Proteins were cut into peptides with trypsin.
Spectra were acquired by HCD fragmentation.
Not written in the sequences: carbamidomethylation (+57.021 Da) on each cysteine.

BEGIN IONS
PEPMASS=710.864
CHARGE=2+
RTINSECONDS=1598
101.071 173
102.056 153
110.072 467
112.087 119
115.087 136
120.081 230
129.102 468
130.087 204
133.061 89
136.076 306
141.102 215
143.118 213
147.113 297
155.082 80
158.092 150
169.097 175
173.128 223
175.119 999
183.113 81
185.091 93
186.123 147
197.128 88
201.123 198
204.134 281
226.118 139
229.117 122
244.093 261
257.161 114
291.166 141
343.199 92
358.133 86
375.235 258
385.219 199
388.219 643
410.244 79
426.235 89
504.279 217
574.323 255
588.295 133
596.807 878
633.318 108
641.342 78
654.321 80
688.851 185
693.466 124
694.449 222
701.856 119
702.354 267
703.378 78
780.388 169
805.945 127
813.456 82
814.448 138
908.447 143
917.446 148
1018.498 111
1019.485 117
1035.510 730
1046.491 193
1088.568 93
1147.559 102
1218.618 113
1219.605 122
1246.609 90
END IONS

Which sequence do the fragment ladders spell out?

Given a precursor m/z of 710.864 and a charge of 2+, the neutral mass equals 1419.713 Da.

y ladder as read from the C-terminus, with water plus a proton (19.018) as the base:
y1 175.119: +156.101 = R
y3 375.235: +200.116 = possibly L/I + S, or T + V
y4 504.279: +129.044 = E
y5 633.318: +129.039 = E
y6 780.388: +147.070 = F
y7 908.447: +128.059 = Q
Difference between MH+ and the last y ion: 512.27 = a gap of unknown composition

b series | from N-terminus | start H+ (1.007):
b2 229.117: +228.110 = possibly D + L/I, or E + V, or M + P
b3 385.219: +156.102 = R
b5 641.342: +256.123 = a mass that would fit Q + Q
b7 917.446: +276.104 = possibly E + F
b8 1046.491: +129.045 = E
b10 1246.609: +200.118 = possibly L/I + S, or T + V
What remains between the final b ion and the whole peptide (MH+, less water)? 156.10 = R

Between the cleavages of b 385.219 and y 908.447, by the precursor mass: 128.06 = Q

From these steps alone: <gap 228.110>RQQFEE<gap 200.118>R.

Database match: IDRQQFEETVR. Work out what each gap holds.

ID weighs 228.111, for the gap of 228.110.
TV weighs 200.116, for the gap of 200.118.
Whole peptide: calculated 1419.711 Da, measured 1419.713.

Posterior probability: 0.99
Assignments: y(1) 175.119, y(3) 375.235, y(4) 504.279, y(5) 633.318, y(6) 780.388, y(7) 908.447, y(9) 2+ 596.807, y(10) 2+ 654.321, b(2) 229.117, b(3) 385.219, b(5) 641.342, b(7) 917.446, b(8) 1046.491, b(10) 1246.609, y(1)-NH3 158.092, y(2)-NH3 257.161, y(8)-H2O 1018.498, y(8)-NH3 1019.485, y(9)-NH3 2+ 588.295, a(2) 201.123, a(10) 1218.618, precursor-H2O 2+ 701.856, precursor-NH3 2+ 702.354, immonium Q 101.071, immonium E 102.056, immonium R-NH3 112.087, immonium F 120.081